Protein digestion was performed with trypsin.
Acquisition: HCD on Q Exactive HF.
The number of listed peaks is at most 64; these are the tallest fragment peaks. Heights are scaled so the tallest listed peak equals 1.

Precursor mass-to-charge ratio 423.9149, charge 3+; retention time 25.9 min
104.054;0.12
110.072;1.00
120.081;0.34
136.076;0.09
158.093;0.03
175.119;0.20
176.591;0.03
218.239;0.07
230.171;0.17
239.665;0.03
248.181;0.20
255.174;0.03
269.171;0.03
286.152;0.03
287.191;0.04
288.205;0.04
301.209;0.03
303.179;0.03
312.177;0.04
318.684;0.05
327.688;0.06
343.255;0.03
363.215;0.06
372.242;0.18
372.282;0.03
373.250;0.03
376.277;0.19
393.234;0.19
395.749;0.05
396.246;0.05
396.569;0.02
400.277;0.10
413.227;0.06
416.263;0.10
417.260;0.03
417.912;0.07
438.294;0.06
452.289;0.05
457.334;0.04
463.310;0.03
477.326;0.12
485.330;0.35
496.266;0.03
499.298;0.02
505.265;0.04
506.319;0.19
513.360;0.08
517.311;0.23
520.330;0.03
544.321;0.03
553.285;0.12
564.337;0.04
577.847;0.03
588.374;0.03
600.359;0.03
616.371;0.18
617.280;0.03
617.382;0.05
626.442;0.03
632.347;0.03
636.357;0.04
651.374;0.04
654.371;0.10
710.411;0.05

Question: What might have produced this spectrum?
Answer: {"[+229.1629]-AALMHTLQR": "99%"}

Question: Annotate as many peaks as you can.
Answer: 175.12 (y1); 303.18 (y2); 416.26 (y3); 517.31 (y4); 654.37 (y5); 327.69 (y5 2+); 301.21 (b1); 372.24 (b2); 485.33 (b3); 616.37 (b4); 158.09 (y1-NH3); 286.15 (y2-NH3); 499.30 (y4-H2O); 636.36 (y5-H2O); 318.68 (y5-H2O 2+); 457.33 (a3); 588.37 (a4); 417.91 (p-H2O 3+); 104.05 (immonium M); 110.07 (immonium H); 230.17 (whole tag)